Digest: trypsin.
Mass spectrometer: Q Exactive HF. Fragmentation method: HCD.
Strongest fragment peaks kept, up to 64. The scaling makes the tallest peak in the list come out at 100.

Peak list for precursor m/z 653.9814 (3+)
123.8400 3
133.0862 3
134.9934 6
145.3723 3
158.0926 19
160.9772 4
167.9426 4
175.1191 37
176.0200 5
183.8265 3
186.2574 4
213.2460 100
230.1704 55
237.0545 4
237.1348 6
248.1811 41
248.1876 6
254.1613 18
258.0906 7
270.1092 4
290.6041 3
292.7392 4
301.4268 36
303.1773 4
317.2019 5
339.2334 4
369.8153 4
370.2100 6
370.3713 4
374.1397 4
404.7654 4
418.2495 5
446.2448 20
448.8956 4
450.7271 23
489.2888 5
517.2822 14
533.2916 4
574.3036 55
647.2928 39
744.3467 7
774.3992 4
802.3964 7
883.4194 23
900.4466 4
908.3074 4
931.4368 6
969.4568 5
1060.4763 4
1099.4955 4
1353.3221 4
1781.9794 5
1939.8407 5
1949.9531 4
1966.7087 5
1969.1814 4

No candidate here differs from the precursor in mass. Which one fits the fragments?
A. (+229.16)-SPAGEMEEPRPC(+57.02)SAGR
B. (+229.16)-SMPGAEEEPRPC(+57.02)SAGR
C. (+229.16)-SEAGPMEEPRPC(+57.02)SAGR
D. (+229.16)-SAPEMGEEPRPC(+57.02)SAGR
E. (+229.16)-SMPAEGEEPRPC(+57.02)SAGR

Selected: C, (+229.16)-SEAGPMEEPRPC(+57.02)SAGR. Totals of matched b and y ions: 9 for A, 9 for B, 12 for C, 9 for D and 9 for E.

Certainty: almost certain
Peak labels: 175.1191 (y1), 303.1773 (y3), 647.2928 (y6), 900.4466 (y8), 450.7271 (y8^2), 317.2019 (b1), 446.2448 (b2), 517.2822 (b3), 574.3036 (b4), 802.3964 (b6), 931.4368 (b7), 1060.4763 (b8), 158.0926 (y1-17), 883.4194 (y8-17), 418.2495 (a2), 489.2888 (a3), 774.3992 (a6), 254.1613 (internal PR), 258.0906 (internal PC(+57.02)), 230.1704 (tag ion)